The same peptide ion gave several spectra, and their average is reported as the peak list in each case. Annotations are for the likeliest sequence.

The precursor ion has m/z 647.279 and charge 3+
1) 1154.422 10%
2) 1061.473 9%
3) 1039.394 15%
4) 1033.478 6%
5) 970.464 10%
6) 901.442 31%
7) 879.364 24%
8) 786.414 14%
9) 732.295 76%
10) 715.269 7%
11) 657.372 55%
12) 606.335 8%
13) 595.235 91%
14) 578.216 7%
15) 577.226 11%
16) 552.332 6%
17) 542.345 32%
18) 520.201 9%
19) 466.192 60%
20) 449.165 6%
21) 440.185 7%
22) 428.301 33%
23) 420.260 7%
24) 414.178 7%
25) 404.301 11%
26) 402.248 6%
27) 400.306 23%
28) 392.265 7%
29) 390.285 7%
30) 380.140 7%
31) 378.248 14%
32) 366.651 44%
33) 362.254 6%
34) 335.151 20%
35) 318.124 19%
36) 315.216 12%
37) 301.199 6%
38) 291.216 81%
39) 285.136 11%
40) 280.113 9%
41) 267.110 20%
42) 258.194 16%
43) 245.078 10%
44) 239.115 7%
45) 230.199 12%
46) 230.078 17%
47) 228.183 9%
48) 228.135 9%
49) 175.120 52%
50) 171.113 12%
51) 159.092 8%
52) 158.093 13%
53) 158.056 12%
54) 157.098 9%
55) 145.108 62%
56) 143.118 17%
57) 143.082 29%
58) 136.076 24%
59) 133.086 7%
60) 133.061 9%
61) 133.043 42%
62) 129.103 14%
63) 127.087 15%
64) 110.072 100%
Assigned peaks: y1 (175.120); y2 (335.151); y3 (466.192); y4 (595.235); y5 (732.295); y5^2+ (366.651); y6 (879.364); y6^2+ (440.185); y7 (1039.394); y7^2+ (520.201); y8 (1154.422); b1 (258.194); b2 (315.216); b3 (428.301); b4 (542.345); b5 (657.372); b6 (786.414); b7 (901.442); b8 (1061.473); y1-17 (158.093); y2-17 (318.124); y3-17 (449.165); y4-18 (577.226); y5-17 (715.269); a1 (230.199); a3 (400.306); a8 (1033.478); internal GL-28 (143.118); internal GL (171.113); internal LN (228.135); internal ND (230.078); internal HE-28 (239.115); internal DE (245.078); internal HE (267.110); internal FH (285.136); internal FHE (414.178); immonium H (110.072); immonium C(cam) (133.043); whole tag (145.108)
Leading candidate: [iTRAQ4plex]-IGLNDEDC[Carbamidomethyl]FHEMC[Carbamidomethyl]R (high, 99%)
Chemical formula: C76[13C]3H122N23[15N]O27S3
Calculated monoisotopic mass: 1938.8144 Da
Explained intensity: 76%
Bonds covered: 13 of 13

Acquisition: Origin (species): Plasmodium falciparum. Fragment ions were generated by HCD.